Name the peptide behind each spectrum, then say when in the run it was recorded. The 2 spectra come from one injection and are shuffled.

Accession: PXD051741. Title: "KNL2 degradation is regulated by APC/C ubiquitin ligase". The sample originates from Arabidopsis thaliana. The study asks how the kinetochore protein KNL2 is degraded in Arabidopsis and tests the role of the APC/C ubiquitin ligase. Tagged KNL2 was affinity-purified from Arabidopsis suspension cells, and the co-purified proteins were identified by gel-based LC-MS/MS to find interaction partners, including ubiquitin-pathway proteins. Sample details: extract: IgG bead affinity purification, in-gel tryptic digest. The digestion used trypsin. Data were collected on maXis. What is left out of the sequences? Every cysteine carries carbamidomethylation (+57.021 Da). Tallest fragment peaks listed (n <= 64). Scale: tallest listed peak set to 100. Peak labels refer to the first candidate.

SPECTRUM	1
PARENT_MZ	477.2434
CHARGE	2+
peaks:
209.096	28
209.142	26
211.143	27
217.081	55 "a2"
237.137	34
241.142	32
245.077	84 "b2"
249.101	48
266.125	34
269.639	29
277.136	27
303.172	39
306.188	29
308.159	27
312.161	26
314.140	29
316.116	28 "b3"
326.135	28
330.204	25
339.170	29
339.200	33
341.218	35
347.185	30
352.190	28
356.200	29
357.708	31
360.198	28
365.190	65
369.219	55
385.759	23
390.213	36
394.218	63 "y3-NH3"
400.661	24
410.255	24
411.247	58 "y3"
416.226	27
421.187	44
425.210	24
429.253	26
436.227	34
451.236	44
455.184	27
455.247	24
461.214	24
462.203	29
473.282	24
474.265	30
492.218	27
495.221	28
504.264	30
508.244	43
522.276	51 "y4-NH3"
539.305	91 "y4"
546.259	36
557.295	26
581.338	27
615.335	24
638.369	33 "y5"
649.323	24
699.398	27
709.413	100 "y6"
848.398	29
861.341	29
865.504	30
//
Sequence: DEAVQHVR (prob. 0.95)
Retention time: 21.6 min

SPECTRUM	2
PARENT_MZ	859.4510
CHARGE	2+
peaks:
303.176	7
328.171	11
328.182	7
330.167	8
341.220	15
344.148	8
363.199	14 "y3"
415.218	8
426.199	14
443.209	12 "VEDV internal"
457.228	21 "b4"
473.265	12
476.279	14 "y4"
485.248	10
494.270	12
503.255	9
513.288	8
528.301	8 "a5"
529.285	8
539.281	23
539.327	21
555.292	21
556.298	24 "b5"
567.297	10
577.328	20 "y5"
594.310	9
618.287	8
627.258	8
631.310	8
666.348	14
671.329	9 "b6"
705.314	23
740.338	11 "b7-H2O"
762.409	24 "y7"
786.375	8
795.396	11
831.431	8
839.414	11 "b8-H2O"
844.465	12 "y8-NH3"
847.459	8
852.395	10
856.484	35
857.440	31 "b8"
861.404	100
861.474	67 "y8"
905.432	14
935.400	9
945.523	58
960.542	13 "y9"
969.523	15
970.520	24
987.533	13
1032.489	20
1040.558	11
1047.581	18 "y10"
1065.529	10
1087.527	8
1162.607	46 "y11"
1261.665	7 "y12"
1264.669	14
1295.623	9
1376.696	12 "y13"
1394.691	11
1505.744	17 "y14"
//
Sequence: IVEDVDSVVNATLSTR (prob. 0.99)
Retention time: 55.0 min